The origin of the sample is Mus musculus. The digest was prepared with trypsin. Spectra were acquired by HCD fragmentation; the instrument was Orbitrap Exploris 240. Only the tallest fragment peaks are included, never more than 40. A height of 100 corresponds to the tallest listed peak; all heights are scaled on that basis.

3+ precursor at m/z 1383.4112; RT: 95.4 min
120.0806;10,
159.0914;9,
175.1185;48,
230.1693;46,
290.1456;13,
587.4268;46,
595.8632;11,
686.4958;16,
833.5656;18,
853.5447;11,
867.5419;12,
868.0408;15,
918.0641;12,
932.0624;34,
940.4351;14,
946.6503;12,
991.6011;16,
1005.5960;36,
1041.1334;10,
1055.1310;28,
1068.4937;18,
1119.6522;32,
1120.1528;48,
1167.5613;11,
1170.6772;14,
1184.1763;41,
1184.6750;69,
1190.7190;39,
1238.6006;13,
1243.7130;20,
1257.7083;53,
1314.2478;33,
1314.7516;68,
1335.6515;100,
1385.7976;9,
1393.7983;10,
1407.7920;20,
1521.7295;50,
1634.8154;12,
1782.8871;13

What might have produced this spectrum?
[TMT6plex]-K[TMT6plex]VFIEDVSK[TMT6plex]EFVEEFIWPAVQSSALYEDR (confidence 99%)

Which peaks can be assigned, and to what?
1335.6515 is y12, 1184.6750 is b14++ isotope, 1314.7516 is b16++ isotope, 1257.7083 is b15++, 1521.7295 is y13, 1120.1528 is b13++ isotope, 175.1185 is y1, 230.1693 is whole tag, 587.4268 is b1, 1184.1763 is b14++, 1190.7190 is b6, 1005.5960 is b11++, 932.0624 is b10++, 1314.2478 is b16++, 1119.6522 is b13++, 1055.1310 is b12++, 833.5656 is b3, 1068.4937 is y9, 686.4958 is b2, 868.0408 is b9++ isotope, 940.4351 is y8, 290.1456 is y2, 1238.6006 is y11, 1634.8154 is y14, 867.5419 is b9++, 946.6503 is b4, 1167.5613 is y10, 595.8632 is b6++, 120.0806 is F immonium, 159.0914 is W immonium

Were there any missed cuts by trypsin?
Cleavage did not occur after K1 and K9; the total is 2.

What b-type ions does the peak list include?
b1, b2, b3, b4, b6, b9, b10, b11, b12, b13, b14, b15 and b16.